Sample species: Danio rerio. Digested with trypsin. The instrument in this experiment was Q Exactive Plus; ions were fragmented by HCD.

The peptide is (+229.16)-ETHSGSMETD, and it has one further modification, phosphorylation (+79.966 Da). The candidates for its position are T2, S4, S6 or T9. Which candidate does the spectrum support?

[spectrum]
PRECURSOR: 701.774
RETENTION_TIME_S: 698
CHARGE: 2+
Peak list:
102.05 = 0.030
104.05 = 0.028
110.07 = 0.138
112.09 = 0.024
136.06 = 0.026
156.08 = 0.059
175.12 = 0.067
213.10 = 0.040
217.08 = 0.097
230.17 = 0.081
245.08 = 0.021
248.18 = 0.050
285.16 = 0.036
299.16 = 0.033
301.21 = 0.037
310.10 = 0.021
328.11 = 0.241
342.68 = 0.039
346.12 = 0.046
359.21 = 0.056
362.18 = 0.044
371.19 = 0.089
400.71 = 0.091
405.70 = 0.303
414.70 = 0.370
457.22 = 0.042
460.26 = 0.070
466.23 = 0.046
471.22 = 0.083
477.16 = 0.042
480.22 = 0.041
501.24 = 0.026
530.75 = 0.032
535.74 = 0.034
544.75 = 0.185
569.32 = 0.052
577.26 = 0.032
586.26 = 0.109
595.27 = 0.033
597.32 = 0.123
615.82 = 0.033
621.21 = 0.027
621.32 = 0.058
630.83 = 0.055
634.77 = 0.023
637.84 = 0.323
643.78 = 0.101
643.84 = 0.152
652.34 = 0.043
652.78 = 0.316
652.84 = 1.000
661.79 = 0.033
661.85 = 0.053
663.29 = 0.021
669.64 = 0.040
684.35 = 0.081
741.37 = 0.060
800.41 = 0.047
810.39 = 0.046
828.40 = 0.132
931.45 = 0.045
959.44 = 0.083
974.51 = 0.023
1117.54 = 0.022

A fit to b6++ at 414.70, b8++ at 544.75 and b6 at 828.40 is obtained with T9 and not with S6. There is a fit between b6++ at 414.70, b8++ at 544.75 and b6 at 828.40 and T9, and none between b6++ at 414.70, b8++ at 544.75 and b6 at 828.40 and S4. b6++ at 414.70, b8++ at 544.75 and b6 at 828.40: consistent with T9, not with T2. The modified residue is T9: (+229.16)-ETHSGSMET(+79.97)D.

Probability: 99%
Interpreted peaks: 102.05: immonium E | 104.05: immonium M | 110.07: immonium H | 217.08: y2-H3PO4 | 230.17: whole tag | 346.12: y3-H3PO4 | 359.21: b1 | 362.18: b5-H2O++ | 371.19: b5++ | 405.70: b6-H2O++ | 414.70: b6++ | 460.26: b2 | 471.22: b7-H2O++ | 477.16: y4-H3PO4 | 480.22: b7++ | 535.74: b8-H2O++ | 544.75: b8++ | 569.32: a3 | 586.26: b9-H3PO4++ | 597.32: b3 | 621.21: y6-H3PO4 | 652.78: precursor-H3PO4++ | 684.35: b4 | 741.37: b5 | 800.41: a6 | 810.39: b6-H2O | 828.40: b6 | 931.45: a7 | 959.44: b7